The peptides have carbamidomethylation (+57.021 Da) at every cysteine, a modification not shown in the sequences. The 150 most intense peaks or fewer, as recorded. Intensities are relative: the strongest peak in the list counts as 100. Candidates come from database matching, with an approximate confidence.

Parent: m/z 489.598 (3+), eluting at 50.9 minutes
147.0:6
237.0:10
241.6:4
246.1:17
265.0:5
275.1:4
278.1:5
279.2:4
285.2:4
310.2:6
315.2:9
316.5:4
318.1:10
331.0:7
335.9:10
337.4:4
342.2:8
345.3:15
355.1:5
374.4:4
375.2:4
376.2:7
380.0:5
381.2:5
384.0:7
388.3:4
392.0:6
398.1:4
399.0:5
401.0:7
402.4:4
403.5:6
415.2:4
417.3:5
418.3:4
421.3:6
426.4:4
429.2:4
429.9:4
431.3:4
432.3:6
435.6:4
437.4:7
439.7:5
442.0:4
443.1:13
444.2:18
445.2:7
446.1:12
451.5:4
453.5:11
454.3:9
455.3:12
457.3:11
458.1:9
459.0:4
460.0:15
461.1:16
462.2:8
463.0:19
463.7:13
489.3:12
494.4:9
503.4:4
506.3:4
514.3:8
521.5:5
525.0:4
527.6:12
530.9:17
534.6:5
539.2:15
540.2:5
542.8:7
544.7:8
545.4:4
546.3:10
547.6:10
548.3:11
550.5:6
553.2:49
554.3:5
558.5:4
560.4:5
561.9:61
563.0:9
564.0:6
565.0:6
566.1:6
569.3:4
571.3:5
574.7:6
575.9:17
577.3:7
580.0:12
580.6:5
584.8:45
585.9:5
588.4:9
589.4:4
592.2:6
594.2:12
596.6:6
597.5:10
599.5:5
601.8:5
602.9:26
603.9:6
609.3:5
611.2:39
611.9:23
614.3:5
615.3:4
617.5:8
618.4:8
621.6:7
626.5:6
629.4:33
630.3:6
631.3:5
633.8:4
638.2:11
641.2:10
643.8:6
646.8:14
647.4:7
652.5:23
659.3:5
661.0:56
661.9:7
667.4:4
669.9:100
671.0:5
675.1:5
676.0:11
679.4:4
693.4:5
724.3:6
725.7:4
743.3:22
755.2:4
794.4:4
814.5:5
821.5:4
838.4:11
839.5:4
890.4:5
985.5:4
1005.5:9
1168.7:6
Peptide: KGIYS[Formyl]FNFHVVK, probability 90%
Mods: formylation on S5
Molecular formula: C71H103N17O17
Monoisotopic mass: 1465.7718 Da
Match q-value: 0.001
Observed mass: 1465.772 Da
Residues whose order the peaks leave open: none
Peak identities:
147.0: y1
246.1: y2
345.3: y3
629.4: y5
315.2: y5 2+
743.3: y6
890.4: y7
446.1: y7 2+
1005.5: y8
1168.7: y9
584.8: y9 2+
641.2: y10 2+
669.9: y11 2+
577.3: b5
724.3: b6
838.4: b7
985.5: b8
561.9: b9 2+
611.2: b10 2+
661.0: b11 2+
494.4: y8-H2O 2+
575.9: y9-H2O 2+
444.2: b4-H2O
553.2: b9-H2O 2+ or b9-NH3 2+
445.2: b4-H2O 13C
630.3: y5 13C
839.5: b7 13C

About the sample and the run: The study's record names Mus musculus and Rattus norvegicus. Sample details: material: brain membrane fraction; treatment: affinity purification with anti-NRX3; method: Orbitrap Elite, CID top10. Cleaved with trypsin. Fragment tolerance: 0.5 m/z.